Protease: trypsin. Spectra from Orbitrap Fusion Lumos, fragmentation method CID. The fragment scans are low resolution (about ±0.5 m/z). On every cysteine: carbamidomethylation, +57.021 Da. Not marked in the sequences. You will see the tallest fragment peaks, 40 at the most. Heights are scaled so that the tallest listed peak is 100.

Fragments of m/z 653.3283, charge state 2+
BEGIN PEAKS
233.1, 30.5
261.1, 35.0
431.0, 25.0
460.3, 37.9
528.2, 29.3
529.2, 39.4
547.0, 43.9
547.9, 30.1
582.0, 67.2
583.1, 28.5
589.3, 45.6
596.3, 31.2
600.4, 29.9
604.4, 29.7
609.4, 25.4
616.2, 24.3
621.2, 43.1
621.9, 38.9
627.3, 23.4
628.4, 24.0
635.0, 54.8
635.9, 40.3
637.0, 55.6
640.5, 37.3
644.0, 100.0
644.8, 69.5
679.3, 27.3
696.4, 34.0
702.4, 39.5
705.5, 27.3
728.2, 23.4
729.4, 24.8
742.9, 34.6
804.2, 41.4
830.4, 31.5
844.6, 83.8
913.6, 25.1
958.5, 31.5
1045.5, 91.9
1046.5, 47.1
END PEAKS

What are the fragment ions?
mz,ion
460.3,y4
589.3,y5
702.4,y6
830.4,y7
958.5,y8
1045.5,y9
261.1,b2
604.4,b5
233.1,a2
644.0,prec-H2O++
1046.5,y9 M+1

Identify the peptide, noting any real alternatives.
M[+15.9949]ISQQLEDLGR
Est. probability: 0.99